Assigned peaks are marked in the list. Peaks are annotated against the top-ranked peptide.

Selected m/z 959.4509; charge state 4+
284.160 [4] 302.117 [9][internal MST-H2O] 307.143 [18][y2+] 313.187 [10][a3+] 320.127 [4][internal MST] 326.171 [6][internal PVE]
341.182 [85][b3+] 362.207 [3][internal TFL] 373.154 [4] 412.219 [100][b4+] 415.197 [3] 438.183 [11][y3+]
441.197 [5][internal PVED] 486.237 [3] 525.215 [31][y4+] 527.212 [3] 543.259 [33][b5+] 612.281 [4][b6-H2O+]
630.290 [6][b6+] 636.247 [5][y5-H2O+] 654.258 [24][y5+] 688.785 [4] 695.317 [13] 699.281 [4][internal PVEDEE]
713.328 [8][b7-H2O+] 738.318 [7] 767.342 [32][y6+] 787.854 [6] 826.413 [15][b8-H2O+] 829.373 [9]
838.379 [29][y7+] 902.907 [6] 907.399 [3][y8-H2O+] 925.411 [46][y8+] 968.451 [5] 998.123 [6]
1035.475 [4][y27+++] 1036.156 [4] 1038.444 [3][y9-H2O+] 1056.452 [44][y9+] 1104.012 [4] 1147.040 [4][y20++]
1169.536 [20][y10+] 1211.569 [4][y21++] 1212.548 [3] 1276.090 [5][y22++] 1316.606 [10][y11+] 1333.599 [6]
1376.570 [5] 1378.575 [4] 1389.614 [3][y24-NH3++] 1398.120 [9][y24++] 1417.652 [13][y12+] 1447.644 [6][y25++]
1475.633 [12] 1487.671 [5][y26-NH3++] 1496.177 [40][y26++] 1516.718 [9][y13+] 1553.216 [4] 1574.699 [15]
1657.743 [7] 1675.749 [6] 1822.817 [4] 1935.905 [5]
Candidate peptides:
1) (+42.01)-AQVAMSTLPVEDEESSESRMVVTFLMSALESMC(+57.02)K (99%)
Mass error: +5.3 ppm; Explained intensity: 82%; Cleavages seen: 23 of 33; Protein match: General transcription factor II-I (GTF2I, P78347); Measured neutral mass: 3833.774 Da

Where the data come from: This sample is of Homo sapiens origin. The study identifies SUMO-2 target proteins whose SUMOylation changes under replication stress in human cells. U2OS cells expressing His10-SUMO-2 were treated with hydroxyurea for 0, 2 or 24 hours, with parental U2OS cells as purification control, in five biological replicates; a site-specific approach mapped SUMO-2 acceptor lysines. Cleavage enzyme: trypsin. Ions fragmented via HCD.